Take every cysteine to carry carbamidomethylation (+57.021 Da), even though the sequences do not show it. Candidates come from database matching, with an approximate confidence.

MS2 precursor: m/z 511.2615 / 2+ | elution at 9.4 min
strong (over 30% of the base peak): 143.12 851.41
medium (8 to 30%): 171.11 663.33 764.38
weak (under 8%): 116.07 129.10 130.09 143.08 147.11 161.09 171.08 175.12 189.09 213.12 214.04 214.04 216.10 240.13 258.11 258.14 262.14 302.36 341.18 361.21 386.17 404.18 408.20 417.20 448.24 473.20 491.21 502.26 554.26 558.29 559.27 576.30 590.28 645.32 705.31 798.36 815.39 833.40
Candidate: GISTSQSVDK (near certain)
Formula: C41H72N12O18
Theoretical neutral mass: 1020.5088 Da
Precursor error: -0.3 ppm
Share of listed intensity explained: 90%
Cleavages seen: 8 of 9
Observed mass: 1020.508 Da
Fragment annotation: 147.11 y1 +K; 262.14 y2 +D; 361.21 y3 +V; 448.24 y4 +S; 576.30 y5 +Q; 663.33 y6 +S; 764.38 y7 +T; 851.41 y8 +S; 171.11 b2 +GI; 258.14 b3 +S; 129.10 y1-H2O; 130.09 y1-NH3; 558.29 y5-H2O; 559.27 y5-NH3; 645.32 y6-H2O; 833.40 y8-H2O; 417.20 y8-H2O(2+); 240.13 b3-H2O; 341.18 b4-H2O; 143.12 a2; 502.26 p-H2O(2+); 161.09 ST-CO internal; 171.08 ST-H2O internal; 189.09 ST internal; 216.10 SQ internal; 404.18 STSQ internal

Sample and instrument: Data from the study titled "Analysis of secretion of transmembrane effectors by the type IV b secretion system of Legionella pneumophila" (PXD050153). Sample: Legionella pneumophila. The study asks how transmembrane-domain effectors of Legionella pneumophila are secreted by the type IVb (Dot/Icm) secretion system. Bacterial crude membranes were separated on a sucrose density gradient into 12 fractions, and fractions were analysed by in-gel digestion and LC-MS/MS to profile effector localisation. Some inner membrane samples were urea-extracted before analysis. Proteins were proteolysed with trypsin. Instrument: Q Exactive, HCD.